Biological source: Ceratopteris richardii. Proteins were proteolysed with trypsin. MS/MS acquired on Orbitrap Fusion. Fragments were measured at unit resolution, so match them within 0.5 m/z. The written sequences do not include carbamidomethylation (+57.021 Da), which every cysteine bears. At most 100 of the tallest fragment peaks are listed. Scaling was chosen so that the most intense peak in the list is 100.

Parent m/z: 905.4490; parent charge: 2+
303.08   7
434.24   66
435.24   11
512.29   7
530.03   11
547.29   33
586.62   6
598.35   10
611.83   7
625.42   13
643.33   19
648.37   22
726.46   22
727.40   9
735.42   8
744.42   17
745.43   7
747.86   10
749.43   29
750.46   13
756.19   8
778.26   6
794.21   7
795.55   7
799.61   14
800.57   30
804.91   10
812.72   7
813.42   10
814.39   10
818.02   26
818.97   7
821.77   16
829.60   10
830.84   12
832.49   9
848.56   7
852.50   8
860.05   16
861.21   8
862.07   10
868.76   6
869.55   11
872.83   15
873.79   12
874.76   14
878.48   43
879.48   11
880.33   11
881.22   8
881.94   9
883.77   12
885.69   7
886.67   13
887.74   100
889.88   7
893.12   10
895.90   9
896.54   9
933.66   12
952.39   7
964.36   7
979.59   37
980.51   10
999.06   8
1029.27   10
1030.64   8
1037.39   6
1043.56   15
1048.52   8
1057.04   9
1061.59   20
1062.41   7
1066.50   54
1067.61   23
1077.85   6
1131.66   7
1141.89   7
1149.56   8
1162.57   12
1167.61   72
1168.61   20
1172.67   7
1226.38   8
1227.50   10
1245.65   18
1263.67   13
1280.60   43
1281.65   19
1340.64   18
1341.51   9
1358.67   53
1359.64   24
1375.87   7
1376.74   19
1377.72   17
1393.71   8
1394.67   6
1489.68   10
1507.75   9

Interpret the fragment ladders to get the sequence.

Taking the precursor at m/z 905.4490 with its charge of 2+, we get a neutral mass of 1808.883 Da.

Reading from the C-terminal end, the y series starts at water plus a proton (19.018):
y2 303.08: +284.06 = a gap that fits F + H, or H + M(+15.99), or K/Q + R (order open)
y3 434.24: +131.16 = M
y4 547.29: +113.05 = L/I
y5 648.37: +101.08 = T
y6 749.43: +101.06 = T
y7 878.48: +129.05 = E
y8 979.59: +101.11 = T
y9 1066.50: +86.91 = S
y10 1167.61: +101.11 = T
y11 1280.60: +112.99 = L/I
y12 1393.71: +113.11 = L/I
Gap from the last y ion to MH+: 416.18 = a gap of unknown composition

b ladder, starting at 1.007 for a proton, read from the N-terminus:
b? 643.33: +642.32 = a gap of unknown composition
b? 744.42: +101.09 = T
b? 1061.59: +317.17 = a gap that fits M + W (order open)
b? 1162.57: +100.98 = T
b? 1263.67: +101.10 = T
b? 1376.74: +113.07 = L/I
b? 1507.75: +131.01 = M
Delta mass, final b ion to full peptide (MH+ minus water): 284.13 = a gap that fits F + H, or H + M(+15.99), or K/Q + R (order open)

Combined: <416.18>LLTSTETTLM<284.06>. These steps give only the mass of each gap. L = Leu or Ile.

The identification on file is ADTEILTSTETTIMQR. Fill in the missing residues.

- ADTE: calculated 416.154, observed 416.18
- QR: calculated 284.160, observed 284.06
The peptide's calculated mass is 1808.883 Da.

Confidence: 99%
Fragment ions: 303.08 is y(2)+, 434.24 is y(3)+, 435.24 is y(3)+ isotope, 512.29 is b(5)-H2O+, 547.29 is y(4)+, 625.42 is b(6)-H2O+, 643.33 is b(6)+, 648.37 is y(5)+, 726.46 is b(7)-H2O+, 727.40 is b(7)-H2O+ isotope, 744.42 is b(7)+, 745.43 is b(7)+ isotope, 749.43 is y(6)+, 750.46 is y(6)+ isotope, 812.72 is y(14)++, 813.42 is b(8)-H2O+, 878.48 is y(7)+, 879.48 is y(7)+ isotope, 896.54 is precursor-H2O++, 979.59 is y(8)+, 980.51 is y(8)+ isotope, 1043.56 is b(10)-H2O+, 1048.52 is y(9)-H2O+, 1061.59 is b(10)+, 1062.41 is b(10)+ isotope, 1066.50 is y(9)+, 1067.61 is y(9)+ isotope, 1149.56 is y(10)-H2O+, 1162.57 is b(11)+, 1167.61 is y(10)+, 1168.61 is y(10)+ isotope, 1245.65 is b(12)-H2O+, 1263.67 is b(12)+, 1280.60 is y(11)+, 1281.65 is y(11)+ isotope, 1358.67 is b(13)-H2O+, 1359.64 is b(13)-H2O+ isotope, 1375.87 is y(12)-H2O+, 1376.74 is b(13)+, 1377.72 is b(13)+ isotope, 1393.71 is y(12)+, 1394.67 is y(12)+ isotope, 1489.68 is b(14)-H2O+, 1507.75 is b(14)+